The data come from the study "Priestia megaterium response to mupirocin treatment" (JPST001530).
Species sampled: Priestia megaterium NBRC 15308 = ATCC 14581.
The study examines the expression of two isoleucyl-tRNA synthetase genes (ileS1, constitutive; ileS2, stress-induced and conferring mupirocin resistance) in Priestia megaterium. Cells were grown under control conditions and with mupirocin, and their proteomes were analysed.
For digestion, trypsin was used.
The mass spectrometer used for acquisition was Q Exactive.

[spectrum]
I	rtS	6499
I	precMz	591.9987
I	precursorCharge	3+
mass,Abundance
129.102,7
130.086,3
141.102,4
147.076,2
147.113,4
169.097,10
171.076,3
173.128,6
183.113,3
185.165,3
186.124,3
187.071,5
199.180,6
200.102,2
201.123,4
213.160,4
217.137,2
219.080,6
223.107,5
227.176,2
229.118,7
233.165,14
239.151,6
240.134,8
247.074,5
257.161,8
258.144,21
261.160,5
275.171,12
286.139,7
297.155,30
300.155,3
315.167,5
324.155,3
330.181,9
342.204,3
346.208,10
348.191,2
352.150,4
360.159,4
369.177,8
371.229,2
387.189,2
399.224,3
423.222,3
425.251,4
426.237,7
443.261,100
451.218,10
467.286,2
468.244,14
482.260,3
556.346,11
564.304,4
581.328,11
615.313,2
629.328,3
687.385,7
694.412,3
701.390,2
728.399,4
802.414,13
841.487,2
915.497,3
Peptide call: LFSIGEVLIDMIPAQK (99%)
PTMs: none; Molecular formula: C82H136N18O23S; Calculated mass: 1772.9746 Da; Precursor error: -0.2 ppm; Share of listed intensity explained: 78%; Backbone bonds with an ion: 10 of 15; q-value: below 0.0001; From protein: PfkB carbohydrate kinase family protein (BG04_3460, A0A0B6AK37); Protein positions: 4-19; Stretches of unproven order: L1-F2, I4-L8
Assigned peaks: 147.11 -> y1, 275.17 -> y2, 346.21 -> y3, 443.26 -> y4, 556.35 -> y5, 687.39 -> y6, 802.41 -> y7, 915.50 -> y8, 261.16 -> b2, 348.19 -> b3, 129.10 -> y1-H2O, 130.09 -> y1-NH3, 257.16 -> y2-H2O, 258.14 -> y2-NH3, 425.25 -> y4-H2O, 426.24 -> y4-NH3, 330.18 -> b3-H2O, 629.33 -> b6-H2O, 728.40 -> b7-H2O, 841.49 -> b8-H2O, 233.17 -> a2, 141.10 -> int. PA-CO, 169.10 -> int. PA, 173.13 -> int. SI-CO, 183.11 -> int. SI-H2O, 185.17 -> int. VL-CO, 187.07 -> int. GE, 199.18 -> int. LI-CO, 200.10 -> int. AQ, 201.12 -> int. SI, 213.16 -> int. VL, 219.08 -> int. DM-CO, 227.18 -> int. LI, 229.12 -> int. EV, 247.07 -> int. DM, 286.14 -> int. GEV, 297.16 -> int. PAQ, 300.16 -> int. IGE, 342.20 -> int. EVL, 360.16 -> int. IDM, 387.19 -> int. SIGE, 399.22 -> int. IGEV